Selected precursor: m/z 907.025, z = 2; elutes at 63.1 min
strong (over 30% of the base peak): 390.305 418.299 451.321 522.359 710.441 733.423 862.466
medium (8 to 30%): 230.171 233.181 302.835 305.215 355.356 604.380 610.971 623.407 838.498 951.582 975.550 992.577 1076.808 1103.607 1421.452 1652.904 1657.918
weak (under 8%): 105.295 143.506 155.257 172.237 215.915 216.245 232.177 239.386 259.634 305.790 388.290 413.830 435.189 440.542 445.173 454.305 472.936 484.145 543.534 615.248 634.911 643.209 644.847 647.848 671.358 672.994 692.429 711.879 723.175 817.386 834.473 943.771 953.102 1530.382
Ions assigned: b1 (418.299), b4 (862.466), b3 (733.423), y1 (451.321), y4 (710.441), a1 (390.305), y2 (522.359), tag ion (305.215), b5 (975.550), b2 (604.380), y3 (623.407), b6 (1103.607), y5 (838.498), y6 (951.582), y4-18 (692.429), a4 (834.473), internal-WEE (445.173)
Putative peptide: (tmtpro)-LWEELQSTAK(tmtpro) (confidence 0.99)
Modified residues: a TMTpro tag on the N-terminus and a TMTpro tag on K10; Explained intensity: 63%; Bond coverage: 9 of 9; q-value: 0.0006; Measured neutral mass: 1812.035 Da

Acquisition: Taxonomy: Mus musculus. Recorded for this sample: run type: fraction series; material: white adipose tissue; fraction: basic pH reverse phase fraction 40. Digested with trypsin. The fragmentation method was HCD, and the measurements were made on Q Exactive HF.